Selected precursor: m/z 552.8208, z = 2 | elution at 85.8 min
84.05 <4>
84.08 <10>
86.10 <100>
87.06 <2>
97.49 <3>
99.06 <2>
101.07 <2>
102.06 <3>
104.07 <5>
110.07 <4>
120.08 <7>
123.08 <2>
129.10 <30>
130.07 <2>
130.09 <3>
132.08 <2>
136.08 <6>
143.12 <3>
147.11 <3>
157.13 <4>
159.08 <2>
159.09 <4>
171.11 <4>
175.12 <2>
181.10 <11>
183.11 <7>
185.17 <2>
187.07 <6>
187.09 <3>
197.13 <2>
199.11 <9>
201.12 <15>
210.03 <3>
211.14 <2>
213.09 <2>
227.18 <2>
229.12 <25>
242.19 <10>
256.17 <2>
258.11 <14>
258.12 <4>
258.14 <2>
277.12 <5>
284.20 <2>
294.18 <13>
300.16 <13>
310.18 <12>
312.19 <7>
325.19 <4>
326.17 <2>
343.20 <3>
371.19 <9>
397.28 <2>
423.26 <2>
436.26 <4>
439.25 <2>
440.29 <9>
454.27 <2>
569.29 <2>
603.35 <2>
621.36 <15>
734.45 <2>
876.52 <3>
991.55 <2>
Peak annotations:
y2 +KY	310.18
y3 +I	423.26
y5 +PT	621.36
y6 +L	734.45
y8 +AA	876.52
y9 +D	991.55
b2 +ID	229.12
b3 +A	300.16
b4 +A	371.19
y5-H2O	603.35
a2	201.12
a4	343.20
internal DA-CO	159.08
internal PT-CO	171.11
internal PT-H2O	181.10
internal DA	187.07
internal PT	199.11
internal LP	211.14
internal IK	242.19
internal AAL	256.17
internal DAA	258.11
internal LPT-H2O	294.18
internal LPT	312.19
internal PTIK	440.29
immonium K-NH3	84.08
immonium L/I	86.10
immonium Y	136.08
Suggested sequence: IDAALPTIKY [very strong]
Chemical formula: C52H85N11O15; Calculated mass: 1103.6227 Da; Mass error: +4.0 ppm; Share of listed intensity explained: 69%; Backbone bonds with an ion: 7 of 9; Precursor neutral mass: 1103.627 Da; Stretches of unproven order: P6-T7, K9-Y10

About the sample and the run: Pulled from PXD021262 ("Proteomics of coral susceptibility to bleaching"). Experimental condition: organism: Montipora capitata; material: coral tissue and skeletal matrix. Enzymatic digestion was performed using trypsin. Instrument: Q Exactive, HCD.